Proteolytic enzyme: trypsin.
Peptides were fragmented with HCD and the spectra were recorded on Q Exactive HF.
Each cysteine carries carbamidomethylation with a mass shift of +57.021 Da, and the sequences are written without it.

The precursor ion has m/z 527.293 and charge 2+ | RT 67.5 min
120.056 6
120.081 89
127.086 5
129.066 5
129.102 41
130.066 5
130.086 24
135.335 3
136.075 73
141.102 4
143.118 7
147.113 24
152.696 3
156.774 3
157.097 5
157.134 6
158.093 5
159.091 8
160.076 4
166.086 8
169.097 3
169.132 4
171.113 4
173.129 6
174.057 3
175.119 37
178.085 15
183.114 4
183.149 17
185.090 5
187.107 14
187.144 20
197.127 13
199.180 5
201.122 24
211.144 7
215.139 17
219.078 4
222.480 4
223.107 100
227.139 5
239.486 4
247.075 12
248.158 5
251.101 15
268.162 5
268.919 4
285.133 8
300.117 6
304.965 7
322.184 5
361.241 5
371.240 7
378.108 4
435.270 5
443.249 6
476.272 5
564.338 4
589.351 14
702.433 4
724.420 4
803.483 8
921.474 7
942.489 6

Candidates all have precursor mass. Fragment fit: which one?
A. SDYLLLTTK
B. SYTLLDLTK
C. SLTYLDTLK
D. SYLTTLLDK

B fits best. The matched b and y ions number 2 for A, 8 for B, 5 for C and 4 for D.

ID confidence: high, 99%
Annotation: y1-H2O = 129.102 | y1-NH3 = 130.086 | imm(Y) = 136.075 | y1 = 147.113 | a2 = 223.107 | y2 = 248.158 | b2 = 251.101 | y3 = 361.241 | TLLD internal = 443.249 | y4 = 476.272 | y5 = 589.351 | y6 = 702.433 | y7 = 803.483